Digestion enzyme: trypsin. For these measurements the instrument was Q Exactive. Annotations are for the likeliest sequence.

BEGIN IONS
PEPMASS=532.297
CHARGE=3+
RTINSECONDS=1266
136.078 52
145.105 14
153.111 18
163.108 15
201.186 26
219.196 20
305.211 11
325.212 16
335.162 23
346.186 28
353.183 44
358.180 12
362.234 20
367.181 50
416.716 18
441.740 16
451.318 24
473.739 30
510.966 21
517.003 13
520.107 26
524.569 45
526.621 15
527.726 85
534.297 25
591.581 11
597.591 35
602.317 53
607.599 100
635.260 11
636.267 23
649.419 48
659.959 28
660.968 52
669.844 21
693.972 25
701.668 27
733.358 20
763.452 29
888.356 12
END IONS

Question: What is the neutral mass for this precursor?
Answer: 1593.869 Da, from (m/z − 1.00728) × 3.

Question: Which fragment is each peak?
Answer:
y1	451.32
y3	649.42
y3^2+	325.21
y4	763.45
b4	733.36
b4^2+	367.18
b5^2+	416.72
b6^2+	473.74
b4-18^2+	358.18
p-64^3+	510.97
p-17^3+	526.62
tag ion	305.21

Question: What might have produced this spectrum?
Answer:
- [iTRAQ8plex]-M[Oxidation]GSHVNPTK[iTRAQ8plex]: 90%

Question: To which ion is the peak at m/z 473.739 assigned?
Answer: The peak at m/z 473.739 comes from b6^2+, that is, the first 6 residues (MGSHVN), charge 2+.

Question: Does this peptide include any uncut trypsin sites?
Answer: No missed cleavages.